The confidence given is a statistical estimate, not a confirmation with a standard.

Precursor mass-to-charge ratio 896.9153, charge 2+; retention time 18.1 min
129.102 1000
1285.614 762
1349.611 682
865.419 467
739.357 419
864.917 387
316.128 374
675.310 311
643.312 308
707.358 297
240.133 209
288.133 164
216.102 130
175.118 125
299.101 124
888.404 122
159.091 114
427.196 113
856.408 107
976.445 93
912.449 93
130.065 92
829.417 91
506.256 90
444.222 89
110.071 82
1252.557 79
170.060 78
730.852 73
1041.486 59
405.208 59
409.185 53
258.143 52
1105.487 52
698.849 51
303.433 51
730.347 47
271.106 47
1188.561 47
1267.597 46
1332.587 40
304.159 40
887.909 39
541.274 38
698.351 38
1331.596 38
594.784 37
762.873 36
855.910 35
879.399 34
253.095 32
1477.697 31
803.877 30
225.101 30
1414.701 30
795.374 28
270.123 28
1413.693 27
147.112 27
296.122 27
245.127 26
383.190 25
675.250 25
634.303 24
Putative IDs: {"WEKPFEM[+15.9949]K[+58.0055]HTTER": "favoured"}
Neutral mass: 1791.816 Da
Peak labels: 1285.614 (y10-CH4SO), 1349.611 (y10), 865.419 (precursor-CH4SO^2 13C), 739.357 (y11^2), 864.917 (precursor-CH4SO^2), 316.128 (b2), 675.310 (y10^2), 643.312 (y5), 707.358 (y11-CH4SO^2), 240.133 (int. EK-H2O), 288.133 (a2), 175.118 (y1), 888.404 (precursor-NH3^2), 159.091 (immonium W), 427.196 (b3-NH3), 976.445 (y7), 912.449 (y7-CH4SO), 829.417 (y6), 506.256 (y4), 444.222 (b3), 110.071 (immonium H), 1252.557 (y9), 730.852 (y11-H2O^2 13C), 1041.486 (y8-CH4SO), 405.208 (y3), 258.143 (int. EK), 1105.487 (y8), 730.347 (y11-H2O^2), 1188.561 (y9-CH4SO), 1332.587 (y10-NH3), 304.159 (y2), 887.909 (precursor-H2O^2), 541.274 (b4), 1331.596 (y10-H2O), 1477.697 (y11), 803.877 (y12^2), 245.127 (int. PF)

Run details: The study's record names Homo sapiens and Mycobacterium tuberculosis H37Rv. Recorded for this sample: material: exhaled breath condensate; extract: total protein, trypsin digest. The peptides result from digestion with trypsin. Tandem mass spectra were obtained on Q Exactive HF-X.